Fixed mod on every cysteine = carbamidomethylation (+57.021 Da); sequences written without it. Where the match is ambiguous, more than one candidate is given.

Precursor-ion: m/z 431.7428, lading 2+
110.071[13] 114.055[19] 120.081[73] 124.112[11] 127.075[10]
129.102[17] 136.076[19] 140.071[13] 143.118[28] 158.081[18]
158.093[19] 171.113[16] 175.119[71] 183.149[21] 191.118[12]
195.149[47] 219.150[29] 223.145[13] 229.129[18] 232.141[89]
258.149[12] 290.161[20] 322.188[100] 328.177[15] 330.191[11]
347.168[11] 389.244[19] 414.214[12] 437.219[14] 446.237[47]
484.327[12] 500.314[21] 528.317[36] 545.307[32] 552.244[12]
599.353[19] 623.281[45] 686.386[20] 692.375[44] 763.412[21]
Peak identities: 175.119 y1 +R, 232.141 y2 +G, 347.168 y3 +D, 446.237 y4 +V, 545.307 y5 +V, 692.375 y6 +F, 763.412 y7 +A, 171.113 b2 +VA, 158.093 y1-NH3, 143.118 a2, 120.081 immonium F
Possible sequences:
1. VAFVVDGR	confident
Chemical formula: C39H63N11O11
Calculated mass: 861.4709 Da
Precursor error: +0.2 ppm
Bonds covered: 7 of 7
From protein: Fluoroquinolones export ATP-binding protein Rv2688c (Rv2688c, P9WQL7)
Protein's organism: Mycobacterium tuberculosis
Precursor neutral mass: 861.471 Da

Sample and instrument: Species: Mycobacterium tuberculosis H37Rv. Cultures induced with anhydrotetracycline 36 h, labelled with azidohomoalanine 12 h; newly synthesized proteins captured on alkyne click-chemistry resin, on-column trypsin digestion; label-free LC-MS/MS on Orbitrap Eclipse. For digestion, trypsin was used. The mass spectrometer was Orbitrap Eclipse.